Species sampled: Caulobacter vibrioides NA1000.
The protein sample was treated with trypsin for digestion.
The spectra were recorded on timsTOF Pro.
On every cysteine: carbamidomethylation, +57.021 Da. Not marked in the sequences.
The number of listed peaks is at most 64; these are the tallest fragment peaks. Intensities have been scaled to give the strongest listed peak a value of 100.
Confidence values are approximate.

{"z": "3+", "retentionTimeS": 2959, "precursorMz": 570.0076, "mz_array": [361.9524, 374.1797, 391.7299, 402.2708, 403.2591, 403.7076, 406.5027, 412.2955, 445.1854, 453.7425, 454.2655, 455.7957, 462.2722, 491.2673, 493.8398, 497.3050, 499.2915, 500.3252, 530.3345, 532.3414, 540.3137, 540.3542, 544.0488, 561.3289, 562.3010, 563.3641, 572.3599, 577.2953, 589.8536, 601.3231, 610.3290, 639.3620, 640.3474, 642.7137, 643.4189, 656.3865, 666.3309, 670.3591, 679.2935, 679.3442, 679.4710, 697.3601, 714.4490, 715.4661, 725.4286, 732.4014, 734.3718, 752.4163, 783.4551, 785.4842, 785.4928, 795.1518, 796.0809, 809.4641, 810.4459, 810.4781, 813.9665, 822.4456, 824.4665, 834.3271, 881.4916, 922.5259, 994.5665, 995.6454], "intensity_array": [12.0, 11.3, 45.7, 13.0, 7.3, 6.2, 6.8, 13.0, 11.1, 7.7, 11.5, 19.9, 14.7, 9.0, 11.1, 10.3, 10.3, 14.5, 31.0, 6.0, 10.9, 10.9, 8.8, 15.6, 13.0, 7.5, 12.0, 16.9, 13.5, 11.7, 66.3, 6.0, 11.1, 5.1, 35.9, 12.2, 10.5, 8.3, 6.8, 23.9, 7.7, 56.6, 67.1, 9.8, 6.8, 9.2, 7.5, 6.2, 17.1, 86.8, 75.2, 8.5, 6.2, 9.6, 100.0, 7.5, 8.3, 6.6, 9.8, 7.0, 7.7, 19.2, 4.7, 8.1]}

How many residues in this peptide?
Residues: 17.

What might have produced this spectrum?
GIARPDSLIAAIQLAAK
Certainty: confident, 99%
Close rivals: -

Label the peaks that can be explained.
810.4459	b8
785.4842	y8
714.4490	y7
610.3290	b6
697.3601	b7
643.4189	y6
530.3345	y5
679.3442	b7-H2O
462.2722	b9(2+)
589.8536	b12(2+)
402.2708	y4
725.4286	y14-NH3(2+)
994.5665	b10